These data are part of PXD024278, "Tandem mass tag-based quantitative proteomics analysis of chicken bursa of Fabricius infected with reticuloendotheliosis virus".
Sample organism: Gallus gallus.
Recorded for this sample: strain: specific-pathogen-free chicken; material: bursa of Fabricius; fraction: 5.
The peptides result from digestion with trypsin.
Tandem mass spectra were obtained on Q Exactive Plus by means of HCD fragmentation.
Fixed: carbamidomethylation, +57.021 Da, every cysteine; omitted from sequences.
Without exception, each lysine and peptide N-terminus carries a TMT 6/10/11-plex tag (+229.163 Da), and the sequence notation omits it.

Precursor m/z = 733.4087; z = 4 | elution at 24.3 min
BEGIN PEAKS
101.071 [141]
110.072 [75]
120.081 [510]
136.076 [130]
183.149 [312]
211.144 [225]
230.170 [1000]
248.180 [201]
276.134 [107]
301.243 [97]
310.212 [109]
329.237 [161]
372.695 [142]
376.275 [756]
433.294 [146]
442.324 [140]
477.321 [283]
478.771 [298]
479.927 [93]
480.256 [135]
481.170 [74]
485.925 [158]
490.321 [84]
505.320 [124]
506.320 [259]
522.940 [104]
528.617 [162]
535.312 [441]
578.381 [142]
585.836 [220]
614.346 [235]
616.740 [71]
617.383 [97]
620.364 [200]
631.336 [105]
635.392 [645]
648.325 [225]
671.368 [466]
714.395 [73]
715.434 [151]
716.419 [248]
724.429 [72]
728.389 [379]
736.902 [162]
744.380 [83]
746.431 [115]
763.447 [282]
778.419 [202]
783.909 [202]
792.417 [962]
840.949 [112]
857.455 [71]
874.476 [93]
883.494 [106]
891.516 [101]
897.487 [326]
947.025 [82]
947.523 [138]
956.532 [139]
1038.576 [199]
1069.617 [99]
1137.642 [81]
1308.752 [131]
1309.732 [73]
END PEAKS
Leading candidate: RNEDLVITGNNQPIVFQQGTTK (99%)
Formula: C122[13C]8H214N34[15N]2O40
Explained intensity: 68%
Backbone bonds with an ion: 16 of 21
Order taken from the database: R1-D4, L5-V6, G19-T20
Assigned peaks: imm. Q at 101.071 | imm. F at 120.081 | internal PI-CO at 183.149 | internal PI at 211.144 | tag ion at 230.170 | internal FQ at 276.134 | internal PIV at 310.212 | b4++ at 372.695 | y1 at 376.275 | y2 at 477.321 | b6++ at 478.771 | b7++ at 535.312 | b8++ at 585.836 | b9++ at 614.346 | y4-H2O at 617.383 | y4 at 635.392 | b10++ at 671.368 | b11++ at 728.389 | b4 at 744.380 | y5 at 763.447 | b12-NH3++ at 783.909 | b12++ at 792.417 | b13++ at 840.949 | y6-NH3 at 874.476 | y6 at 891.516 | b14++ at 897.487 | b15++ at 947.025 | b15++ M+1 at 947.523 | b6 at 956.532 | y7 at 1038.576 | b7 at 1069.617 | y8 at 1137.642